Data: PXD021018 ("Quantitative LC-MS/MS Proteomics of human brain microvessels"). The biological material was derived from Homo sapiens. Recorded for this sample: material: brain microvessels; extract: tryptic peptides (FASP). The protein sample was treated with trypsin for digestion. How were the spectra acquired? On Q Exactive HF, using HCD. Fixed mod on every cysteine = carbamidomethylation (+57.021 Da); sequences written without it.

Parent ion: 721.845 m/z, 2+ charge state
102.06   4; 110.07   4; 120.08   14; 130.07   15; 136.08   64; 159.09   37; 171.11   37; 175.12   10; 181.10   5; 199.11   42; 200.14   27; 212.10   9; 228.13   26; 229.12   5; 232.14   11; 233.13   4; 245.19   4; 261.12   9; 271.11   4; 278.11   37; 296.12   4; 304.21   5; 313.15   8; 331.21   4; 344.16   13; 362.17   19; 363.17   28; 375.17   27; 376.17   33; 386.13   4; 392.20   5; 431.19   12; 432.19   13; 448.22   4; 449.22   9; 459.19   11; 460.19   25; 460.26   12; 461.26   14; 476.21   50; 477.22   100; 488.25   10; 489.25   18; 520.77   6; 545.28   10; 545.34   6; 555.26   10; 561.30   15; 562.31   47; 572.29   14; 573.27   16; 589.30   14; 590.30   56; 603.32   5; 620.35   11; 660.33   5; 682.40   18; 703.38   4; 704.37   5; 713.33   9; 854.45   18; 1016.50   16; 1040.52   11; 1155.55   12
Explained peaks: 175.12: y1 +R; 232.14: y2 +G; 545.34: y5 +SLI; 682.40: y6 +H; 854.45: y8 +GD; 1040.52: y9 +W; 520.77: y9^2+; 1155.55: y10 +D; 375.17: a3; 713.33: p-NH3^2+; 110.07: imm H; 159.09: imm W
Suggested sequence: WTDWGDHSLIGR (90%)
Theoretical neutral mass: 1441.6739 Da | Matched intensity: 15% | Bond coverage: 7 of 11 | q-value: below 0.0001 | Observed mass: 1441.675 Da | Specificity: one end was not made by the enzyme | Order not shown by the fragments: W1-T2, G5-D6, S8-I10